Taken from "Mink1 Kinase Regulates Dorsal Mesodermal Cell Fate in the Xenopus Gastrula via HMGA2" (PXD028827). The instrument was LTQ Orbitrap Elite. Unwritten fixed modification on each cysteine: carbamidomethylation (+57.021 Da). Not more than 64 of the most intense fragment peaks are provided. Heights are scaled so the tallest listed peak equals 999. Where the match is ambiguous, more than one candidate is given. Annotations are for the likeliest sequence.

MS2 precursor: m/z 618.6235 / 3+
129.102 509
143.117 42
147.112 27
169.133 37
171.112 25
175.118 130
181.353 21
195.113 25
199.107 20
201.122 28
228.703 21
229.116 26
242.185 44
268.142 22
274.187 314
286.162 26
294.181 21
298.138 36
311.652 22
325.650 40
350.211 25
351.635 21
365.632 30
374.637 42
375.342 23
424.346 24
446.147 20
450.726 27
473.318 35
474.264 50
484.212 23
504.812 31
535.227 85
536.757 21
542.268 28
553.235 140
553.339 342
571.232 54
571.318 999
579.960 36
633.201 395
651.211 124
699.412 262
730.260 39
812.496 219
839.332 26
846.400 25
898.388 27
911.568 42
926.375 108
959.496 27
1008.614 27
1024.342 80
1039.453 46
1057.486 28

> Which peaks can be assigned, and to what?
571.32 [y5]; 553.34 [y10 2+]; 274.19 [y2]; 699.41 [y6]; 812.50 [y7]; 175.12 [y1]; 651.21 [b5-H3PO4]; 1024.34 [b8-H2O]; 474.26 [y4]; 242.19 [int IK]; 911.57 [y8]; 374.64 [b6-H3PO4 2+]; 298.14 [int PAE]; 504.81 [y9 2+]; 201.12 [int EV-CO]; 1008.61 [y9]; 229.12 [int EV]; 195.11 [int PP]; 350.21 [y6 2+]; 484.21 [b4-H3PO4]; 268.14 [b2-H2O]; 294.18 [int PPV]

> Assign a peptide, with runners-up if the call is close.
ERS(+79.97)ES(+79.97)PPVIKPAEVR [99%]

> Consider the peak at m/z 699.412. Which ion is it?
m/z: 699.412 | Ion: y6 | Description: the last 6 residues (KPAEVR), charge 1+

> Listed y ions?
y1, y2, y4, y5, y6, y7, y8, y9 and y10.

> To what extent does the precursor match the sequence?
Calculated m/z: 618.6235; error: +0.1 ppm.

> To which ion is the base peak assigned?
Peak m/z 571.318 -> y5: the last 5 residues (PAEVR), charge 1+.